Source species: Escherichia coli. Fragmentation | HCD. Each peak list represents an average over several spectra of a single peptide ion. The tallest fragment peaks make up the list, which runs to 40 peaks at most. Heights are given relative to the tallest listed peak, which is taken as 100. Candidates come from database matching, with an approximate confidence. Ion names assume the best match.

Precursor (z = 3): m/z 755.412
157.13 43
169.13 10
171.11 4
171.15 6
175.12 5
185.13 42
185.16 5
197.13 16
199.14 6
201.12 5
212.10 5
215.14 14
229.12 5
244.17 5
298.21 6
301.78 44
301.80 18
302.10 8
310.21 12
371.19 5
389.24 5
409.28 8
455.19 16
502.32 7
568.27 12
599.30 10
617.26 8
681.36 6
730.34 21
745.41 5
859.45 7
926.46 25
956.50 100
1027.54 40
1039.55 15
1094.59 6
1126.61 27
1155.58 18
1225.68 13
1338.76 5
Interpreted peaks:
mz,ion
956.50,y8
157.13,a2
185.13,b2
1027.54,y9
1126.61,y10
926.46,b9
730.34,b7
455.19,int. PNNE
197.13,int. PV
1039.55,b10
1225.68,y11
310.21,int. PVI
568.27,int. PNNEL
599.30,b6
169.13,int. PV-CO
302.10,int. DAD
409.28,int. PVIV
502.32,y4
859.45,y7
171.15,int. VV-CO
298.21,b3
681.36,int. PNNELL
199.14,int. VV
212.10,int. PN
229.12,int. ID
389.24,y3
745.41,y6
201.12,int. ID-CO
1338.76,y12
171.11,int. VA
Ranked matches:
1. ALIDADMPVIVVAPNNELLEK 99%
Formula: C101H170N24O32S
Calculated mass: 2263.2134 Da
Explained intensity: 79%
Bonds covered: 13 of 20
From protein: Glutamine--fructose-6-phosphate aminotransferase [isomerizing] (glmS, P17169)
Species: Escherichia coli
Residues the ladder does not order: A1-L2, D4-D6, P8-V9, N16-E17, L19-K21